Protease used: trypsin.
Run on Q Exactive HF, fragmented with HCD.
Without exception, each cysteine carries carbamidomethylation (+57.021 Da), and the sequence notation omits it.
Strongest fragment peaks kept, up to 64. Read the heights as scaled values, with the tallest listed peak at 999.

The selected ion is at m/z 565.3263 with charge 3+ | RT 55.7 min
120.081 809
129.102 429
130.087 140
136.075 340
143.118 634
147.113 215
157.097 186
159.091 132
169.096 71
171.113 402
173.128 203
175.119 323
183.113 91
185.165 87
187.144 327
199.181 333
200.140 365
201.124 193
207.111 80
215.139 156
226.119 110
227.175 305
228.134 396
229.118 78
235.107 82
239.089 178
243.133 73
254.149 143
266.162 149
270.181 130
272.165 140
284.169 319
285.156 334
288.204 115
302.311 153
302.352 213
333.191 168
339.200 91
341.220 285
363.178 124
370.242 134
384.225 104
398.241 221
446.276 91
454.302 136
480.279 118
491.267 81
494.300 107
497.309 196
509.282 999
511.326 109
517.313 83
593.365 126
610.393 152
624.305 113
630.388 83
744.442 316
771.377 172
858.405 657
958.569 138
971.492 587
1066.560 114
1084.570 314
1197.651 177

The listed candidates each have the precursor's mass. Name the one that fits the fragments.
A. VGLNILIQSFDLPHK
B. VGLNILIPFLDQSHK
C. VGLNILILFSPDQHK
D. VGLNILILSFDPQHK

Option: D; peptide: VGLNILILSFDPQHK.

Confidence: 99%
Peak assignments:
* 147.11 = y1
* 284.17 = y2
* 509.28 = y4
* 624.31 = y5
* 771.38 = y6
* 858.41 = y7
* 971.49 = y8
* 1084.57 = y9
* 1197.65 = y10
* 157.10 = b2
* 270.18 = b3
* 384.23 = b4
* 497.31 = b5
* 610.39 = b6
* 130.09 = y1-NH3
* 266.16 = y2-H2O
* 1066.56 = y9-H2O
* 480.28 = b5-NH3
* 593.37 = b6-NH3
* 129.10 = a2
* 143.12 = GL-CO internal
* 171.11 = GL internal
* 173.13 = LS-CO internal
* 183.11 = LS-H2O internal
* 199.18 = IL-CO internal
* 200.14 = LN-CO internal
* 201.12 = LS internal
* 207.11 = SF-CO internal
* 226.12 = PQ internal
* 227.18 = IL internal
* 228.13 = LN internal
* 235.11 = SF internal
* 285.16 = GLN internal
* 341.22 = LNI internal
* 363.18 = PQH internal
* 398.24 = GLNI internal
* 454.30 = LNIL internal
* 120.08 = immonium F